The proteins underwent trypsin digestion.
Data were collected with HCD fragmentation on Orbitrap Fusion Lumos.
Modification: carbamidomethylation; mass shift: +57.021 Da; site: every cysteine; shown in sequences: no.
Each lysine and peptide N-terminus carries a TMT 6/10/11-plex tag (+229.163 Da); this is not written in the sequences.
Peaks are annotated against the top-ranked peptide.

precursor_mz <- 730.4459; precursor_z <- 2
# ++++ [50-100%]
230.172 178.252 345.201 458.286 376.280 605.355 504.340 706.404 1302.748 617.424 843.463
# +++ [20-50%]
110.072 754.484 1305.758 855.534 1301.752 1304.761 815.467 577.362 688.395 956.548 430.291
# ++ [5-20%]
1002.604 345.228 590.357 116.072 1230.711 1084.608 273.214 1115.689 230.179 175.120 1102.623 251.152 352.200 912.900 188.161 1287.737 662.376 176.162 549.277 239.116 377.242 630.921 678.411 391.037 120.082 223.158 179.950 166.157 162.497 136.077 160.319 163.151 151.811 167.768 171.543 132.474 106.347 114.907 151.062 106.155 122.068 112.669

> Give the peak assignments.
376.280 → y1 +K
504.340 → y2 +Q
617.424 → y3 +L
754.484 → y4 +H
855.534 → y5 +T
1002.604 → y6 +F
1115.689 → y7 +L
345.201 → b1 +D
458.286 → b2 +L
605.355 → b3 +F
706.404 → b4 +T
843.463 → b5 +H
956.548 → b6 +L
1084.608 → b7 +Q
688.395 → b4-H2O
430.291 → a2
577.362 → a3
678.411 → a4
815.467 → a5
223.158 → internal HL-CO
239.116 → internal TH
251.152 → internal HL
352.200 → internal THL
110.072 → immonium H
120.082 → immonium F
230.172 → whole tag

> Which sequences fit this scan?
  DLFTHLQK (confidence 99%)